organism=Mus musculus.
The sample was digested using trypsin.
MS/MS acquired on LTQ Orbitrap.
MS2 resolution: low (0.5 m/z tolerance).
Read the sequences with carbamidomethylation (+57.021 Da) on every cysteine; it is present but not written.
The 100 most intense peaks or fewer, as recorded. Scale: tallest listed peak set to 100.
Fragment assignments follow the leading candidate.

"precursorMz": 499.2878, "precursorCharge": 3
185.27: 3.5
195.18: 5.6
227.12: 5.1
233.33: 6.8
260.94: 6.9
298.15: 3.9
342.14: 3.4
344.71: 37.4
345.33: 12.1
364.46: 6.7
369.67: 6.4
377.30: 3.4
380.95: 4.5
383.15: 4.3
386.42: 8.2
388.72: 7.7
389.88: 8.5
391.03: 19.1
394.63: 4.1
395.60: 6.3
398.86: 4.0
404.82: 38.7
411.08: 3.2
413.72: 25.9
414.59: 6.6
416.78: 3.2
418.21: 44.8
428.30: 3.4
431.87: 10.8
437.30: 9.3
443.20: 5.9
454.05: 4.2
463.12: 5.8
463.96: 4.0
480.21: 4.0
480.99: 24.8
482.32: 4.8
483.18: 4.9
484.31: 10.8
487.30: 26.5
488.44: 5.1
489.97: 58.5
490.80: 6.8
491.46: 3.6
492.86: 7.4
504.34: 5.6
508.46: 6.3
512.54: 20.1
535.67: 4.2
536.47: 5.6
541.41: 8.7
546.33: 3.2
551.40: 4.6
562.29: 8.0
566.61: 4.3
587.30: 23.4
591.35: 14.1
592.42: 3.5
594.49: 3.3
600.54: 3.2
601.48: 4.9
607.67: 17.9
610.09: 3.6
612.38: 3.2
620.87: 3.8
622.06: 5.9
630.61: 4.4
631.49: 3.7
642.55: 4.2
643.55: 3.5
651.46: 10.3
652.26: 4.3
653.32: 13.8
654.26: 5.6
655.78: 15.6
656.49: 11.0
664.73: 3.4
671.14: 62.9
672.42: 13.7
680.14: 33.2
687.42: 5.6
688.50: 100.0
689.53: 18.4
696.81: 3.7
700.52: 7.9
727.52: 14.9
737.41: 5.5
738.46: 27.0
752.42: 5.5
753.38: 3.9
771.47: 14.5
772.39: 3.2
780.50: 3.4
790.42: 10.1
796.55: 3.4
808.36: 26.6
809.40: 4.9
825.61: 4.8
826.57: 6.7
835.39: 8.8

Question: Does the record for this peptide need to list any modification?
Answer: Yes, list a heavy SILAC label on R13.

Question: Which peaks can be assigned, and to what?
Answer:
y3 +LPR[Label:13C(6)] 391.03
y4 +L 504.34
y5 +S 591.35
y6 +P 688.50
y6(2+) 344.71
y7(2+) +H 413.72
y11(2+) 651.46
y12(2+) +G 680.14
b2 +HG 195.18
b7 808.36
b7(2+) 404.82
y4-17 487.30
b6-18 653.32
b6 or y12-18(2+) 671.14
y4-17 isotope 488.44
y5 isotope 592.42
b6-18 isotope 654.26
y6 isotope 689.53
b7 isotope 809.40

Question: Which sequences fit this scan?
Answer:
1) HGSIIYHPSLLPR[Label:13C(6)] (prob. 0.99)

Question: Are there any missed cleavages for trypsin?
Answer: It has none.